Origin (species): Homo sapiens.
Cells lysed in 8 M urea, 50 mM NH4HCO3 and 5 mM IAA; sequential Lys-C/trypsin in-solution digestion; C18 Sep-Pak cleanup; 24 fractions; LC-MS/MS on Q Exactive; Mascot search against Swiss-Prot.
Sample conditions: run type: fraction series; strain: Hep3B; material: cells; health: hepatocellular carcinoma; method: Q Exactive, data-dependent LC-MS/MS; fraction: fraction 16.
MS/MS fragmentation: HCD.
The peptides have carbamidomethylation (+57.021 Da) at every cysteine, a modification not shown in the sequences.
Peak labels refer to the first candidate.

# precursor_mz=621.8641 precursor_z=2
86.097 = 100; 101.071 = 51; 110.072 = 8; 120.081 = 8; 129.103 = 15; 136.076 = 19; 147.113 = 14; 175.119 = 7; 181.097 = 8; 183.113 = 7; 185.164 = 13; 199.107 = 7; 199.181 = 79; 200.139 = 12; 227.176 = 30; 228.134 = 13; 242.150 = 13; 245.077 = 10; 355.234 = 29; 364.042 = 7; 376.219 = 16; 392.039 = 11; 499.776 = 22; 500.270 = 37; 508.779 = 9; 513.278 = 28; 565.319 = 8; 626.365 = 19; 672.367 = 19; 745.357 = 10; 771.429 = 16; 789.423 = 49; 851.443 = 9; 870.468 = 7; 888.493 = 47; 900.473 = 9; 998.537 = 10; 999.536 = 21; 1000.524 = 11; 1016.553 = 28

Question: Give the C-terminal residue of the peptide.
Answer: That is lysine (K).

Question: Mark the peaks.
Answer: {"y1 +K": 147.113, "y3 +TQ": 376.219, "y4 +H": 513.278, "y5 +I": 626.365, "y6 +Y": 789.423, "y7 +V": 888.493, "y8 +Q": 1016.553, "y8(2+)": 508.779, "y9(2+) +L": 565.319, "b2 +LL": 227.176, "b3 +Q": 355.234, "y1-H2O": 129.103, "y8-H2O": 998.537, "y8-H2O(2+)": 499.776, "y8-NH3(2+)": 500.270, "a2": 199.181, "int. QV-CO": 200.139, "int. QV": 228.134, "int. LQ": 242.150, "L/I immonium": 86.097, "Q immonium": 101.071, "H immonium": 110.072, "Y immonium": 136.076}

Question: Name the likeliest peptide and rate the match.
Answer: LLQVYIHTQK
Conf.: 99%

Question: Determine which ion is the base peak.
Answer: The identity of the m/z 86.097 peak is L/I immonium: the immonium ion of leucine or isoleucine.

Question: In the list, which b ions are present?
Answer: b2 and b3.

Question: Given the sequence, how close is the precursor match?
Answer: By calculation the m/z is 621.8639, which means an error of +0.4 ppm.

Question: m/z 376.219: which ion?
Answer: m/z 376.219 is labelled y3, which refers to the last 3 residues (TQK), charge 1+.